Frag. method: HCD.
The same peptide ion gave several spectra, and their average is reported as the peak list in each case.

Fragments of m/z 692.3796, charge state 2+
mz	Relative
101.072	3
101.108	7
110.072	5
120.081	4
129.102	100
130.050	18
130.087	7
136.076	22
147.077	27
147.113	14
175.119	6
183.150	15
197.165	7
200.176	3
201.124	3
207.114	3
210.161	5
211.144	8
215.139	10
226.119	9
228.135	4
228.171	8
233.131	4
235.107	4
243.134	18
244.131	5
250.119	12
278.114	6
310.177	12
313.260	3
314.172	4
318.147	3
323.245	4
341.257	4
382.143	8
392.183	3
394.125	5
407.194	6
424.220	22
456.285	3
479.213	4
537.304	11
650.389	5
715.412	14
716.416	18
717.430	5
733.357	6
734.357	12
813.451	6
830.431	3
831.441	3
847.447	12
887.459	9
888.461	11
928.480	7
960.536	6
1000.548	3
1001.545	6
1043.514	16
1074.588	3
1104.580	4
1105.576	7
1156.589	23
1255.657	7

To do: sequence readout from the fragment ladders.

Precursor m/z = 692.3796, charge = 2+, neutral mass = 1382.745 Da.

y series, C-terminal end first, starting from the mass of water plus a proton (19.018):
y1 147.113: +128.095 = K
y2 310.177: +163.064 = Y
y3 424.220: +114.043 = N
y4 537.304: +113.084 = L/I
y5 650.389: +113.085 = L/I
y6 813.451: +163.062 = Y
y7 928.480: +115.029 = D
y8 1043.514: +115.034 = D
y9 1156.589: +113.075 = L/I
y10 1255.657: +99.068 = V
Remainder from the last y ion to MH+: 128.09 = K

The b ladder begins at 1.007 (a proton) and is read from the N-terminus:
b2 228.171: +227.164 = possibly K + V
b3 341.257: +113.086 = L/I
b4 456.285: +115.028 = D
b ion 960.536: +504.251 = an unread stretch
b ion 1074.588: +114.052 = N
Gap from the last b ion to MH+ - H2O: 291.15 = possibly K + Y

Matched peptide: KVIDDYLINYK. Calculated mass: 1382.745 Da. Caveat: nothing in these steps tells L from I.

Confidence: near certain, 99%
Fragment assignments: 129.102 [y1-H2O], 1156.589 [y9], 424.220 [y3], 136.076 [Imm-Y], 1043.514 [y8], 147.113 [y1], 310.177 [y2], 537.304 [y4], 228.171 [b2], 211.144 [b2-NH3], 101.108 [a1], 130.087 [y1-NH3], 1255.657 [y10], 928.480 [y7], 407.194 [y3-NH3], 813.451 [y6], 960.536 [b8], 394.125 [int. DDY], 210.161 [b2-H2O], 650.389 [y5], 341.257 [b3], 323.245 [b3-H2O], 456.285 [b4], 200.176 [a2], 392.183 [int. DYL], 1074.588 [b9], 830.431 [b7-NH3], 313.260 [a3]